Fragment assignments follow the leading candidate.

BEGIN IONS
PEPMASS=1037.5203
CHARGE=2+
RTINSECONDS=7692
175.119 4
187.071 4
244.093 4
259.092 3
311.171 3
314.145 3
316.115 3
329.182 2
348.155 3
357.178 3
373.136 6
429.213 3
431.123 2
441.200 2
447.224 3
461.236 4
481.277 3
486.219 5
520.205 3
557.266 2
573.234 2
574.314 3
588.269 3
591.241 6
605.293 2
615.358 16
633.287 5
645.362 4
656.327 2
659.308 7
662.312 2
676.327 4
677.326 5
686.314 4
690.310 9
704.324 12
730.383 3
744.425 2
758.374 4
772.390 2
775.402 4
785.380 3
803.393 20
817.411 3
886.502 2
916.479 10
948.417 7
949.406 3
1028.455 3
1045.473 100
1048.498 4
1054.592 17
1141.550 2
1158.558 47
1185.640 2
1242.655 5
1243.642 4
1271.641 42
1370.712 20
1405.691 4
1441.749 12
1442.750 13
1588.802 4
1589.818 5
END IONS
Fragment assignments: no ion series assigned
Top hit: unknown
Neutral mass: 2073.026 Da

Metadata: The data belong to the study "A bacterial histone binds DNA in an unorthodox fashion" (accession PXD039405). Recorded for this sample: organism: Bdellovibrio bacteriovorus; material: cells; extract: whole cell extract; method: Q Exactive, HCD, 120 min gradient. Protein cleavage by trypsin. MS/MS fragmentation: HCD.